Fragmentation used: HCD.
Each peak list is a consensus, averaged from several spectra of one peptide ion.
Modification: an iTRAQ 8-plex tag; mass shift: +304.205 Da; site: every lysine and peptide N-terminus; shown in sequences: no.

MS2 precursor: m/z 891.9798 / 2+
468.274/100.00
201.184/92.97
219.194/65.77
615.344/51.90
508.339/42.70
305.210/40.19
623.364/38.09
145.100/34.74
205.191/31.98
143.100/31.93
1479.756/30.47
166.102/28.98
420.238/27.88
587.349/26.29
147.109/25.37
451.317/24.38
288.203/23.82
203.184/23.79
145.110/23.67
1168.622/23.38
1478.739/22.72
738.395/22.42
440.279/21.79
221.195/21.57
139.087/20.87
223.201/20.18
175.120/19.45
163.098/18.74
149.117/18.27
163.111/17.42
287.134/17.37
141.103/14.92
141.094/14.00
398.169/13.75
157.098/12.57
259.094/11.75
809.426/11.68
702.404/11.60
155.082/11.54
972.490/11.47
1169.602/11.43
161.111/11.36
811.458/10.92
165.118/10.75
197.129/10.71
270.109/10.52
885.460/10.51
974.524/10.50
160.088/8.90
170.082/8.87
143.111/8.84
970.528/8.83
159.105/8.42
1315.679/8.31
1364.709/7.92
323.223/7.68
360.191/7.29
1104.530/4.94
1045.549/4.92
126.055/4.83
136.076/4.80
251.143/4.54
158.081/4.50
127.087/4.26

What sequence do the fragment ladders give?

At charge 2+, a precursor m/z of 891.9798 gives a neutral mass of 1781.945 Da.

y ladder as read from the C-terminus, with water plus a proton (19.018) as the base:
y1 451.317: +432.299 = K(+304.21)
y2 508.339: +57.022 = G
y3 623.364: +115.025 = D
y4 738.395: +115.031 = perhaps D
y5 809.426: +71.031 = A
y6 972.490: +163.064 = Y
y8 1168.622: +196.132 = a mass that would fit P + V
y9 1315.679: +147.057 = F
What is left from the last y ion to MH+: 467.27 = Y with the terminal +304.21

Take a proton (1.007) as the start and read the b series from the N-terminus:
b1 468.274: +467.267 = Y with the terminal +304.21
b2 615.344: +147.070 = F
b4 811.458: +196.114 = a mass that would fit P + V
b5 974.524: +163.066 = Y
b6 1045.549: +71.025 = A

That gives YF{196.114}YA{115.031}DGK; these steps do not settle the rest.

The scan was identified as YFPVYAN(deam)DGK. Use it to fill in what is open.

Gap 196.114 -> PV (196.121)
Gap 115.031 -> N(deam) (115.027)
Total: 1781.945 Da calculated, 1781.945 Da from the precursor.

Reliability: very strong
Peaks accounted for: 451.317 -> y1, 508.339 -> y2, 623.364 -> y3, 738.395 -> y4, 809.426 -> y5, 972.490 -> y6, 1168.622 -> y8, 1315.679 -> y9, 468.274 -> b1, 615.344 -> b2, 811.458 -> b4, 974.524 -> b5, 1045.549 -> b6, 440.279 -> a1, 587.349 -> a2, 360.191 -> int PVY, 136.076 -> Imm-Y, 305.210 -> whole tag